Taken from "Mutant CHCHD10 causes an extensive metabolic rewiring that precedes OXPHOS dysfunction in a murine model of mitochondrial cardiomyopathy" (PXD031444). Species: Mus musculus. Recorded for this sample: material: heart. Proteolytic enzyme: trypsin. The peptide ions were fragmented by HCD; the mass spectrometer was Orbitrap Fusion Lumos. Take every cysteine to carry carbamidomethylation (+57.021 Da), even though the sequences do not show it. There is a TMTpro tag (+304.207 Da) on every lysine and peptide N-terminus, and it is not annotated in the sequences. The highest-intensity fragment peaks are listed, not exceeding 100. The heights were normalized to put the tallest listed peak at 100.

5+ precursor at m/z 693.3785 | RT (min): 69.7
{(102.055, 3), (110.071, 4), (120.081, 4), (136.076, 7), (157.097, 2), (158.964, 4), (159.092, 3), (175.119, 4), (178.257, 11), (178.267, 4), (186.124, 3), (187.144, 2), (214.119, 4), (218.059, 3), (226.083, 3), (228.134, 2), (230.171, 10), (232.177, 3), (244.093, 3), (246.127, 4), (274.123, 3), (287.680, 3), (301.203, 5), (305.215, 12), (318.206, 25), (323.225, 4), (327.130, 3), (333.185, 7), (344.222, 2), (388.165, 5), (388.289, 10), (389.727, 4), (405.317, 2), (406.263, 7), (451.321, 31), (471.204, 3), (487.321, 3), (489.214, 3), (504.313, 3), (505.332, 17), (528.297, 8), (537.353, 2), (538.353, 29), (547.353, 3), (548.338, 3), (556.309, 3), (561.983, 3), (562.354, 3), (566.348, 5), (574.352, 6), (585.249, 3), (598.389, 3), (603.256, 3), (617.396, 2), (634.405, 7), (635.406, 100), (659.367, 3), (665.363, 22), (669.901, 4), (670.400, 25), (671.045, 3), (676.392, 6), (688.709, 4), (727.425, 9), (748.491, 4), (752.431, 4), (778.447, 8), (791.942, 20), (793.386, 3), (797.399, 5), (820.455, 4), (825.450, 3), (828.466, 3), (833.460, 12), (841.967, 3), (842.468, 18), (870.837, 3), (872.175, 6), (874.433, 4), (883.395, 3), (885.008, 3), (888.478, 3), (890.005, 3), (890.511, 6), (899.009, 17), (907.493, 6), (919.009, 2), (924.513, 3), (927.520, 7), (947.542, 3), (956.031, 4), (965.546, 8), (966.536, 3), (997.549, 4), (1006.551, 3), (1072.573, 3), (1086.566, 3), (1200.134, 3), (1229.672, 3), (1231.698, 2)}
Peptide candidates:
#1 TVCIEKNETLGGTCLNVGCIPSK (confidence 0.99)
Mods: only the fixed ones
Precursor error: +1.7 ppm
Share of listed intensity explained: 67%
Backbone bonds with an ion: 20 of 22
Taxon: Mus musculus
Precursor neutral mass: 3461.856 Da
Assigned peaks: imm(E) = 102.055, internal VG = 157.097, internal NV-28 = 186.124, internal NV = 214.119, internal GC = 218.059, internal NE-18 = 226.083, internal LN = 228.134, internal NE = 244.093, internal CI-28 = 246.127, internal CI = 274.123, whole tag = 305.215, y3^2+ = 318.206, internal CLN = 388.165, b1 = 406.263, y1 = 451.321, b2-18 = 487.321, internal TCLN = 489.214, b2 = 505.332, y2 = 538.353, internal KN = 547.353, internal EK = 562.354, y3-18 = 617.396, y3 = 635.406, b3 = 665.363, b6^2+ = 670.400, internal EKN = 676.392, b7^2+ = 727.425, y4 = 748.491, b4 = 778.447, b8^2+ = 791.942, b9-18^2+ = 833.460, b9^2+ = 842.468, b10-18^2+ = 890.005, y5-18 = 890.511, b10^2+ = 899.009, b5 = 907.493, b11-17^2+ = 919.009, b11^2+ = 927.520, b12^2+ = 956.031, y6 = 965.546, b13-18^2+ = 997.549, b13^2+ = 1006.551, b14^2+ = 1086.566, b16^2+ = 1200.134